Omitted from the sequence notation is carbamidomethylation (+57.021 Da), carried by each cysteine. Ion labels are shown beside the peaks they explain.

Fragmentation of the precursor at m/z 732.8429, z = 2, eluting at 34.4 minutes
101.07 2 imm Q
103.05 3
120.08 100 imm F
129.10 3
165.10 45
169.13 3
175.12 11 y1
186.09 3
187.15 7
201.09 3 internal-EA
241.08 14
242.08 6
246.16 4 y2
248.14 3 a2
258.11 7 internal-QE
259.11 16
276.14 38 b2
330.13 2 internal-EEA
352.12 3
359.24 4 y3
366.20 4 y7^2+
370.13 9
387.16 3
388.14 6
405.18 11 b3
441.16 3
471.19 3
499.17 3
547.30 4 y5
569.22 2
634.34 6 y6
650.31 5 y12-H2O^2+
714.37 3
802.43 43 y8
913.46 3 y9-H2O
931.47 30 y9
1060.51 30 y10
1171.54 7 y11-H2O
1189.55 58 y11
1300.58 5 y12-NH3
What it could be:
1. FQEEEAPSGMLAR, secure
Modified residues: none
Formula: C62H97N17O22S
Monoisotopic mass: 1463.6715 Da
Mass error: -0.2 ppm
Backbone bonds with an ion: 10 of 12
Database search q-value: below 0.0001
Species: Gibberella zeae
Order not fixed by the main ion series: F1-Q2, G9-M10

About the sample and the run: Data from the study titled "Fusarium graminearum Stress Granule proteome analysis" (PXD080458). Species of origin: Fusarium graminearum. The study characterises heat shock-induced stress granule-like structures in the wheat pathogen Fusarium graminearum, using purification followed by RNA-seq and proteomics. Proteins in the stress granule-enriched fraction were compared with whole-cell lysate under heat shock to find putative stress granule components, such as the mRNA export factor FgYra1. Recorded for this sample: extract: stress granule-enriched fraction. The proteins had been digested by trypsin. The instrument was Q Exactive.